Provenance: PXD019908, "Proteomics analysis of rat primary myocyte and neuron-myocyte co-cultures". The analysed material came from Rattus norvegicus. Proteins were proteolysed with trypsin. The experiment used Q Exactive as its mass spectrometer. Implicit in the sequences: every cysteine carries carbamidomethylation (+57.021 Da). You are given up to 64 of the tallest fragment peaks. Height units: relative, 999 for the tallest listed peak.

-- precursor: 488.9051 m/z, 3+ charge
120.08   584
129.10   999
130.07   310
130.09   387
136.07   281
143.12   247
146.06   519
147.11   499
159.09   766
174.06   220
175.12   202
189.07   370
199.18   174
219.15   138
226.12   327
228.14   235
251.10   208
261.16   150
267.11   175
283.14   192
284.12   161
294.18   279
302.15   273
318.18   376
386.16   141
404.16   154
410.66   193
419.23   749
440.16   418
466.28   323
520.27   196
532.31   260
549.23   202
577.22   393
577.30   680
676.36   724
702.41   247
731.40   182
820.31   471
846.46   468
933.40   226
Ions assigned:
129.10,y1-H2O
130.09,y1-NH3
146.06,a1
147.11,y1
159.09,imm. W
174.06,b1
261.16,y2
267.11,int. EH
318.18,y3
410.66,b6++
419.23,y4
440.16,b3
532.31,y5
549.23,a4
577.22,b4
702.41,y7
820.31,b6
933.40,b7
Assignment: [Acetyl]-MEHHWGLITGNK - 0.99
Modifications: acetylation on the N-terminus | Chemical formula: C65H97N19O18S | Calculated monoisotopic mass: 1463.6980 Da | Precursor error: -3.1 ppm | Bond coverage: 10 of 11